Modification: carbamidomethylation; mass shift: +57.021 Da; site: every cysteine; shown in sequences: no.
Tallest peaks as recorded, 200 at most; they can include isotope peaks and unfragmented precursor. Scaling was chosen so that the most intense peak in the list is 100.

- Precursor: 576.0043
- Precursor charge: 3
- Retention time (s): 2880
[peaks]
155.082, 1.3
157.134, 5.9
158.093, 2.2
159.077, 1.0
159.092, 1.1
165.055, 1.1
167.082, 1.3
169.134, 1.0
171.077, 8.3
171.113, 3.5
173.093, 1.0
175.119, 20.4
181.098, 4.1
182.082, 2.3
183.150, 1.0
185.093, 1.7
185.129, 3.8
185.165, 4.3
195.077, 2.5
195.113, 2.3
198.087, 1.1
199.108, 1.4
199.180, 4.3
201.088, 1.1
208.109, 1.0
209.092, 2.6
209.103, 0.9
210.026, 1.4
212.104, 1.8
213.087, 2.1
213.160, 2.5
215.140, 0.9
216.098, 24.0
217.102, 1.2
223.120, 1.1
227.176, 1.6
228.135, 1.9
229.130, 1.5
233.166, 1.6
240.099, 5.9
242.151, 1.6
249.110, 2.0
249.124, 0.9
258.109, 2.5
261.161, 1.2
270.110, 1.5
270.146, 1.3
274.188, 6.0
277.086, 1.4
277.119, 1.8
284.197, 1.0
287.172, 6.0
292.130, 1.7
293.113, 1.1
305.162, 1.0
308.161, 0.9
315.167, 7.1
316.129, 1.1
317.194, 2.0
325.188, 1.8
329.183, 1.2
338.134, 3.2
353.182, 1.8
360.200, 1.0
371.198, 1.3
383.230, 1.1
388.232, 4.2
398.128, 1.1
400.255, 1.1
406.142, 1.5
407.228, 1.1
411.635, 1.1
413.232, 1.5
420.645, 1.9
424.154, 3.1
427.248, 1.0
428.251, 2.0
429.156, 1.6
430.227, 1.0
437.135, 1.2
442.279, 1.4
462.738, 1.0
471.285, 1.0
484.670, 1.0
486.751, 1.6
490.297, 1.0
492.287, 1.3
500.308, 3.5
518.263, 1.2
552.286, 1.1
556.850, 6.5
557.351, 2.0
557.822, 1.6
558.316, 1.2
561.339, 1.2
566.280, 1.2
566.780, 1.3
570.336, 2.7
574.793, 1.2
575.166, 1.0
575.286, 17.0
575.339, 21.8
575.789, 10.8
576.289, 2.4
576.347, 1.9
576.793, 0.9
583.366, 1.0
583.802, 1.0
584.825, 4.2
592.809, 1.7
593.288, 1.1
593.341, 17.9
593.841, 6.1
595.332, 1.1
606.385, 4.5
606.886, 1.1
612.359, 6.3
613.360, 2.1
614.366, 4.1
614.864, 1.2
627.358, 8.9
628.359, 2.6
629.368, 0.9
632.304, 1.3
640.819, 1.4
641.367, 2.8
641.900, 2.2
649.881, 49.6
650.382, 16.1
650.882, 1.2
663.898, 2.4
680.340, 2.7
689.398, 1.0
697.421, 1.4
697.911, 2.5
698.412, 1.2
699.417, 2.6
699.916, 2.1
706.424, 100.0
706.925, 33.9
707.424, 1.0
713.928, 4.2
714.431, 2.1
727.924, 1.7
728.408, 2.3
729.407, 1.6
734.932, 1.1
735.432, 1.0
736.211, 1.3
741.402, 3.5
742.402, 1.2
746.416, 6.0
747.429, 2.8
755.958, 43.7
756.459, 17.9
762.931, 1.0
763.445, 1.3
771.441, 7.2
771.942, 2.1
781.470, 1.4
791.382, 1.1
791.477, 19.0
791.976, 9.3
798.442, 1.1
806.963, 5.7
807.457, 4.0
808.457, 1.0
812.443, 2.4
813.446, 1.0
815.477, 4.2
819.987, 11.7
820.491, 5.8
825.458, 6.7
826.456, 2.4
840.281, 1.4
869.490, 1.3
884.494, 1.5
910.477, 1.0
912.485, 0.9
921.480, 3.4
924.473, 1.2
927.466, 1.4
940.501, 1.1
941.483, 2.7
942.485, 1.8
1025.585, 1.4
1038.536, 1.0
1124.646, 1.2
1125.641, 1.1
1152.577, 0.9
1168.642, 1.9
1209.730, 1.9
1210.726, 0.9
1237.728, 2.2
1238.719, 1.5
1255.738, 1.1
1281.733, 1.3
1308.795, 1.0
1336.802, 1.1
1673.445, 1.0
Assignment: SGAVLLDVRLADKAAAR, probability 99%
Modifications: none
Formula: C74H132N24O23
Theoretical neutral mass: 1724.9897 Da
Precursor mass error: +0.8 ppm
Bonds covered: 10 of 16
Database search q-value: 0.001
From protein: Rhodanese domain-containing protein (CHLRE_01g003550v5, A0A2K3E4W2)
Neutral mass: 1724.991 Da
Residues whose order the peaks leave open: D7-R9, L10-K13
Fragment matches: LA-CO internal at 157.134, y1-NH3 at 158.093, AV internal at 171.113, y1 at 175.119, LA internal at 185.129, VL-CO internal at 185.165, b3-H2O at 198.087, LL-CO internal at 199.180, VL internal at 213.160, b3 at 216.098, b3 isotope at 217.102, LL internal at 227.176, GAV internal at 228.135, y2-NH3 at 229.130, AVL internal at 284.197, a4 at 287.172, b4 at 315.167, y3 at 317.194, y4 at 388.232, a5 at 400.255, b5 at 428.251, y11-NH3^2+ at 584.825, y11^2+ at 593.341, y11^2+ isotope at 593.841, y12-NH3^2+ at 641.367, y12^2+ at 649.881, y12^2+ isotope at 650.382, y12^2+ 2nd isotope at 650.882, y13-H2O^2+ at 697.421, y13-NH3^2+ at 697.911, y13-NH3^2+ isotope at 698.412, y13^2+ at 706.424, y13^2+ isotope at 706.925, y13^2+ 2nd isotope at 707.424, y14^2+ at 755.958, y14^2+ isotope at 756.459, y15^2+ at 791.477, y15^2+ isotope at 791.976, y8-NH3 at 798.442, y8 at 815.477, y16^2+ at 819.987, y16^2+ isotope at 820.491, y11-NH3 at 1168.642, y12-NH3 at 1281.733

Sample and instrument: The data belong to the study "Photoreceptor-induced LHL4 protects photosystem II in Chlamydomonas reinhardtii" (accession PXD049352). This sample is of Chlamydomonas reinhardtii origin. Proteins were digested with trypsin. The instrument was Orbitrap Exploris 480.